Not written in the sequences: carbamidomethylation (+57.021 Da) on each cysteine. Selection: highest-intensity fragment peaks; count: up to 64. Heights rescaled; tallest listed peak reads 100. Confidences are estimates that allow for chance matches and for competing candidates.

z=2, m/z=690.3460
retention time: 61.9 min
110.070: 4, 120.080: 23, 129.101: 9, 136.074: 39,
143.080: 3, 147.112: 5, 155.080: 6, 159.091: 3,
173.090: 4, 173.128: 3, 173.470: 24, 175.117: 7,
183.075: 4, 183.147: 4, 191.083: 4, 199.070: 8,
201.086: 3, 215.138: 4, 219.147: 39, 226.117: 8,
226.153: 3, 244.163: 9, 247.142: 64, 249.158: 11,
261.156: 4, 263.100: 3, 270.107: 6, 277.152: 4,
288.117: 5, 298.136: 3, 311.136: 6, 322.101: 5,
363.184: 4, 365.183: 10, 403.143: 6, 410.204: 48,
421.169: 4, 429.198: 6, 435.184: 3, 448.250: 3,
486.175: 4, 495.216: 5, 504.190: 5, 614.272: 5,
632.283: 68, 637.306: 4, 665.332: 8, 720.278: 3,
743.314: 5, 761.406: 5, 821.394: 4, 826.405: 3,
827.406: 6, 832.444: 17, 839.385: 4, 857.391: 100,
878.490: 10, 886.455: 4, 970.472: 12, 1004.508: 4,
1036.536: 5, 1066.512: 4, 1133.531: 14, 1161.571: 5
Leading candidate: VFYIPQPGDSEK (confidence 99%)
Modifications: none; Chemical formula: C64H94N14O20; Calculated mass: 1378.6769 Da; Precursor mass error: +0.4 ppm; Share of listed intensity explained: 69%; Residues the ladder does not order: V1-F2, P5-Q6, P7-D9, S10-E11
Peak annotations:
120.080  immonium F
129.101  y1-18
136.074  immonium Y
147.112  y1
155.080  internal-PG
219.147  a2
226.117  internal-PQ
247.142  b2
249.158  internal-YI-28
270.107  internal-PGD
277.152  internal-YI
311.136  internal-FY
363.184  y3
410.204  b3
429.198  y8^2+
486.175  internal-PGDSE
495.216  internal-PQPGD
614.272  y6-18
632.283  y6
743.314  y7-17
839.385  y8-18
857.391  y8
970.472  y9
1133.531  y10

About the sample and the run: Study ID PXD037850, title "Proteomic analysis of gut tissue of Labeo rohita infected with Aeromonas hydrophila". Source species: Labeo rohita. The sample: material: intestine tissue; treatment: vehicle (PBS injection); time: 48 hours post infection. For digestion, trypsin was used. Run on Orbitrap Fusion, fragmented with HCD.